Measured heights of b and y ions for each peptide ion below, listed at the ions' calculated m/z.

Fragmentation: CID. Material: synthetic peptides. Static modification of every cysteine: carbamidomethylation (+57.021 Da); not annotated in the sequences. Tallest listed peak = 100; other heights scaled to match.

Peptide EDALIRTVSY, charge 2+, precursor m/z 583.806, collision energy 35
182.08  26 <y1>
245.08  4 <b2>
269.11  82 <y2>
313.17  1 <y5 2+>
316.11  12 <b3>
368.18  6 <y3>
400.22  2 <b7 2+>
426.25  4 <y7 2+>
429.20  17 <b4>
449.75  4 <b8 2+>
461.77  3 <y8 2+>
469.23  10 <y4>
493.27  31 <b9 2+>
519.28  1 <y9 2+>
542.28  22 <b5>
625.33  89 <y5>
698.38  10 <b6>
738.41  74 <y6>
799.43  24 <b7>
851.50  15 <y7>
898.50  100 <b8>
922.54  11 <y8>
985.53  38 <b9>

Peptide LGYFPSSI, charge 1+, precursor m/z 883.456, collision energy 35
306.17  2 <y3>
334.18  3 <b3>
403.22  100 <y4>
481.24  5 <b4>
550.29  32 <y5>
578.30  5 <b5>
665.33  7 <b6>
713.35  4 <y6>
752.36  18 <b7>
770.37  3 <y7>

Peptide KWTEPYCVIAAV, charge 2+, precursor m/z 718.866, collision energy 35
260.16  4 <y3>
315.18  1 <b2>
373.24  6 <y4>
416.23  5 <b3>
472.31  2 <y5>
483.21  3 <b7 2+>
532.75  5 <b8 2+>
545.27  49 <b4>
589.29  11 <b9 2+>
624.81  36 <b10 2+>
632.34  4 <y6>
642.32  5 <b5>
660.33  100 <b11 2+>
795.41  1 <y7>
805.39  7 <b6>
892.46  26 <y8>
965.42  6 <b7>
1021.50  5 <y9>
1064.49  19 <b8>
1122.55  4 <y10>
1177.57  33 <b9>
1248.61  25 <b10>
1319.65  3 <b11>

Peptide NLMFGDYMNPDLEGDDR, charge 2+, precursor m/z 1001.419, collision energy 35
290.15  2 <y2>
359.17  6 <b3>
462.19  11 <y4>
506.24  3 <b4>
591.24  12 <y5>
678.29  6 <b6>
704.32  10 <y6>
720.29  3 <y12 2+>
819.35  4 <y7>
822.34  8 <y14 2+>
841.35  9 <b7>
887.86  29 <y15 2+>
916.40  100 <y8>
944.40  5 <y16 2+>
972.40  19 <b8>
1030.44  55 <y9>
1086.44  36 <b9>
1161.48  34 <y10>
1298.52  4 <b11>
1324.55  22 <y11>
1411.60  8 <b12>
1439.57  9 <y12>
1496.60  31 <y13>
1540.64  12 <b13>
1597.67  1 <b14>
1643.66  26 <y14>
1712.69  3 <b15>
1774.70  4 <y15>
1827.72  2 <b16>

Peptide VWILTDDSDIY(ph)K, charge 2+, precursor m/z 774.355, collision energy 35
286.15  50 <b2>
390.14  14 <y2>
399.24  42 <b3>
468.17  8 <y7 2+>
503.23  5 <y3>
512.32  18 <b4>
518.70  6 <y8 2+>
575.24  3 <y9 2+>
613.37  12 <b5>
618.25  9 <y4>
631.78  10 <y10 2+>
705.29  16 <y5>
724.82  30 <y11 2+>
728.40  19 <b6>
820.31  23 <y6>
843.42  11 <b7>
930.46  7 <b8>
935.34  47 <y7>
1036.39  100 <y8>
1045.48  9 <b9>
1149.47  96 <y9>
1158.57  12 <b10>
1262.56  72 <y10>
1401.60  11 <b11>

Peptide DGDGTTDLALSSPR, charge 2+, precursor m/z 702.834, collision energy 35
272.17  20 <y2>
288.08  3 <b3>
345.10  2 <b4>
359.20  73 <y3>
429.74  3 <y8 2+>
446.15  1 <b5>
446.24  98 <y4>
530.79  3 <y10 2+>
547.20  6 <b6>
559.32  83 <y5>
616.81  2 <y12 2+>
630.36  62 <y6>
645.32  4 <y13 2+>
662.23  13 <b7>
743.44  25 <y7>
775.31  23 <b8>
846.35  37 <b9>
858.47  32 <y8>
959.52  100 <y9>
1046.46  45 <b11>
1060.56  8 <y10>
1117.58  10 <y11>
1133.50  7 <b12>

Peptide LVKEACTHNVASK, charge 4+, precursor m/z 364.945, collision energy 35
213.16  6 <b2>
305.18  6 <y3>
306.15  1 <y8 3+>
313.83  1 <b8 3+>
351.84  4 <b9 3+>
378.70  4 <y7 2+>
384.87  3 <b10 3+>
404.25  2 <y4>
415.54  100 <y11 3+>
448.56  84 <y12 3+>
458.72  2 <y8 2+>
470.30  3 <b4>
494.24  2 <y9 2+>
518.29  1 <y5>
527.26  3 <b9 2+>
558.76  5 <y10 2+>
576.80  1 <b10 2+>
612.31  1 <b11 2+>

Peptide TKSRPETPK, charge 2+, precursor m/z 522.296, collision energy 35
230.15  23 <b2>
244.17  88 <y2>
317.18  12 <b3>
345.21  77 <y3>
400.72  12 <b7 2+>
407.72  12 <y7 2+>
449.24  62 <b8 2+>
471.77  42 <y8 2+>
473.28  77 <b4>
474.26  35 <y4>
570.34  15 <b5>
571.31  42 <y5>
699.38  100 <b6>
727.41  12 <y6>
800.43  77 <b7>
814.44  100 <y7>
897.48  8 <b8>

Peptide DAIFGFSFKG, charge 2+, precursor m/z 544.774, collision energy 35
187.07  10 <b2>
204.13  3 <y2>
300.16  37 <b3>
351.20  4 <y3>
395.20  2 <y7 2+>
438.23  12 <y4>
447.22  18 <b4>
451.74  27 <y8 2+>
504.25  6 <b5>
507.26  29 <b9 2+>
585.30  6 <y5>
642.32  41 <y6>
651.31  44 <b6>
738.35  4 <b7>
789.39  100 <y7>
885.41  8 <b8>
902.48  15 <y8>

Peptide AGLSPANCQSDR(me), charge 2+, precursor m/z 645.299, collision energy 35
189.13  2 <y1>
242.15  3 <b3>
304.16  2 <y2>
329.18  15 <b4>
391.19  7 <y3>
426.23  1 <b5>
481.21  100 <y8 2+>
497.27  4 <b6>
519.25  7 <y4>
524.73  64 <y9 2+>
581.27  11 <y10 2+>
609.78  3 <y11 2+>
611.31  4 <b7>
679.28  12 <y5>
771.35  1 <b8>
793.33  13 <y6>
864.36  8 <y7>
899.40  4 <b9>
961.42  96 <y8>
986.44  2 <b10>
1048.45  11 <y9>
1101.46  5 <b11>

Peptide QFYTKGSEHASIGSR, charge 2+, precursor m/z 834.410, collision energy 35
432.26  12 <y4>
519.29  6 <y5>
590.33  12 <y6>
615.32  12 <y12 2+>
696.85  19 <y13 2+>
725.36  12 <b6>
727.38  31 <y7>
770.38  44 <y14 2+>
812.39  38 <b7>
856.43  12 <y8>
943.46  12 <y9>
1000.48  100 <y10>
1128.58  12 <y11>
1229.62  12 <y12>
1392.69  6 <y13>

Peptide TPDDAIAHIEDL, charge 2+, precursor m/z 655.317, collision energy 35
199.11  2 <b2>
247.13  4 <y2>
314.13  2 <b3>
376.17  2 <y3>
411.19  8 <b8 2+>
429.16  4 <b4>
441.24  1 <y8 2+>
467.74  6 <b9 2+>
489.26  4 <y4>
500.20  4 <b5>
532.26  28 <b10 2+>
556.27  2 <y10 2+>
589.77  100 <b11 2+>
604.79  13 <y11 2+>
613.28  7 <b6>
626.31  12 <y5>
684.32  2 <b7>
697.35  13 <y6>
810.44  8 <y7>
821.38  10 <b8>
881.47  5 <y8>
934.46  12 <b9>
996.50  5 <y9>
1063.51  12 <b10>
1111.53  6 <y10>
1178.53  3 <b11>

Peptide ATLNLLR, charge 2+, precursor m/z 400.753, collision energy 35
173.09  33 <b2>
175.12  18 <y1>
286.18  2 <b3>
288.20  23 <y2>
314.71  30 <y5 2+>
365.23  15 <y6 2+>
513.30  8 <b5>
515.33  47 <y4>
626.39  8 <b6>
628.41  100 <y5>
729.46  2 <y6>